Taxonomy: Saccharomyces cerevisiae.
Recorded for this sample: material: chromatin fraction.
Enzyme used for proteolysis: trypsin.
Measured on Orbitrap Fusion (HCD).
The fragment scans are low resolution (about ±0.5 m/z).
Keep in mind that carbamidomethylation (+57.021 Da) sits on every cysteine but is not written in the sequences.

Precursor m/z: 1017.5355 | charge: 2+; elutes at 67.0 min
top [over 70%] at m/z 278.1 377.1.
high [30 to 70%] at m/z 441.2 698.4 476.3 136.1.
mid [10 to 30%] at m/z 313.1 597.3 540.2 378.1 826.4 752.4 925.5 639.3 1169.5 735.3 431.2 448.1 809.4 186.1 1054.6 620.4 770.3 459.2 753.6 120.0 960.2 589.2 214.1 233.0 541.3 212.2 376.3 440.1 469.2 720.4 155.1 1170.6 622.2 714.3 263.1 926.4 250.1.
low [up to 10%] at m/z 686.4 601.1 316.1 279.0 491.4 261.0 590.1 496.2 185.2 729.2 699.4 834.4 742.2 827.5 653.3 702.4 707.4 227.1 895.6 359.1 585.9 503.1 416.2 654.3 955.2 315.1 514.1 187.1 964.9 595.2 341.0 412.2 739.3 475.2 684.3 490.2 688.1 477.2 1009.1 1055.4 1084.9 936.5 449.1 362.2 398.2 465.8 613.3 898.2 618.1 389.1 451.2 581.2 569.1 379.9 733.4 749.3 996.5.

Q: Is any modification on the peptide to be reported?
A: Yes, record a heavy SILAC label on K19.

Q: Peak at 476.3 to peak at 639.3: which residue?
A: Subtraction gives 163.0, which matches the residue mass of tyrosine (Y) (163.1).

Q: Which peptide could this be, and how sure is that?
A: YNVVYIIDEVQTGVGATGK[Label:13C(6)15N(2)]
Probability correct: 99%

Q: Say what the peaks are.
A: 155.1 is y1; 212.2 is y2; 250.1 is a2; 261.0 is b2-NH3; 278.1 is b2; 313.1 is y3; 359.1 is b3-H2O; 377.1 is b3; 378.1 is b3 13C; 441.2 is y5; 459.2 is b4-NH3; 476.3 is b4; 477.2 is b4 13C; 540.2 is y6; 541.3 is y6 13C; 597.3 is y7; 622.2 is b5-NH3; 639.3 is b5; 698.4 is y8; 699.4 is y8 13C; 735.3 is b6-NH3; 752.4 is b6; 809.4 is y9-NH3; 826.4 is y9; 827.5 is y9 13C; 925.5 is y10; 926.4 is y10 13C; 1054.6 is y11; 1055.4 is y11 13C; 1169.5 is y12; 1170.6 is y12 13C